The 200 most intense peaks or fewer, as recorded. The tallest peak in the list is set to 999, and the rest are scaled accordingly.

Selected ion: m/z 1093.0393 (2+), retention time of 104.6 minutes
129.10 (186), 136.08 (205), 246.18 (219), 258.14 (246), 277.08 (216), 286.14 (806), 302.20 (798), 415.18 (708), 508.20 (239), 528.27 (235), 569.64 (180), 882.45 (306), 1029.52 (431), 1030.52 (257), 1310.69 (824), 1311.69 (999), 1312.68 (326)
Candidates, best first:
1. DGLELAM(+15.99)EPAIFTGSDYLVK (fairly high)
Calculated monoisotopic mass: 2184.0660 Da | Cleavages seen: 7 of 19 | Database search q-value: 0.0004
Matched peaks: 129.10 y1-H2O, 136.08 Y immonium, 246.18 y2, 258.14 a3, 277.08 int. M(+15.99)E, 286.14 b3, 415.18 b4, 528.27 b5, 882.45 y8, 1029.52 y9, 1030.52 y9 isotope, 1310.69 y12, 1311.69 y12 isotope

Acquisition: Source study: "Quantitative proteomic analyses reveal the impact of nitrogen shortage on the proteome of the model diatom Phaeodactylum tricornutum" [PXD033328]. Taxon: Phaeodactylum tricornutum. Sample details: strain: Pt1 CCMP2561; material: cells; time: 7 days. enzyme=trypsin. Measured on Q Exactive HF (HCD).